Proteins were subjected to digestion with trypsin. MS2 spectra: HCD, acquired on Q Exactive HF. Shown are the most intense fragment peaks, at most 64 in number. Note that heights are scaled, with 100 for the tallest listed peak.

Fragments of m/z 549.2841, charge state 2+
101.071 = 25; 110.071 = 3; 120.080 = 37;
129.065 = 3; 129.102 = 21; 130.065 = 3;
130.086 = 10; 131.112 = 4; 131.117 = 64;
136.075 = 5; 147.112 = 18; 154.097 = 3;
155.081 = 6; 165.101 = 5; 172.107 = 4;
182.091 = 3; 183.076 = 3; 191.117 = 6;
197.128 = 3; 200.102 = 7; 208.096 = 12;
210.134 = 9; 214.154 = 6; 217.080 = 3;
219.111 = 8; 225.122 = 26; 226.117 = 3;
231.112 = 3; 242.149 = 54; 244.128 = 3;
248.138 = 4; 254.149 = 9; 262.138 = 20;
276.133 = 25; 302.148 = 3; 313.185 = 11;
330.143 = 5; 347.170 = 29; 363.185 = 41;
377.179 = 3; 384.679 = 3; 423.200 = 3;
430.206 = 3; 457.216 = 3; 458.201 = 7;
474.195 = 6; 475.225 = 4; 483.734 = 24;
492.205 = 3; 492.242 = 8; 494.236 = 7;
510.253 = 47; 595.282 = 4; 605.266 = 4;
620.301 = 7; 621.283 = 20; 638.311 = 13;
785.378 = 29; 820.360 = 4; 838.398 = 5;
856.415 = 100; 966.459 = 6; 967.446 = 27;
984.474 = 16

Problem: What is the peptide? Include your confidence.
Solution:
#1 IQAFQFTDK 99%

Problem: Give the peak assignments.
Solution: 101.07 = Imm-Q; 120.08 = Imm-F; 129.10 = y1-H2O; 130.09 = y1-NH3; 147.11 = y1; 172.11 = internal QA-CO; 191.12 = internal AF-CO; 200.10 = internal QA; 214.15 = a2; 217.08 = internal TD; 219.11 = internal AF; 225.12 = b2-NH3; 242.15 = b2; 244.13 = y2-H2O; 248.14 = internal FQ-CO; 262.14 = y2; 276.13 = internal FQ; 313.19 = b3; 347.17 = internal QAF; 363.19 = y3; 377.18 = internal QFT; 384.68 = y6-NH3++; 423.20 = internal FQF; 475.23 = internal QAFQ; 483.73 = y8-H2O++; 492.21 = internal QFTD; 492.24 = y4-H2O; 494.24 = internal AFQF; 510.25 = y4; 620.30 = y5-H2O; 621.28 = y5-NH3; 638.31 = y5; 785.38 = y6; 838.40 = y7-H2O; 856.42 = y7; 966.46 = y8-H2O; 967.45 = y8-NH3; 984.47 = y8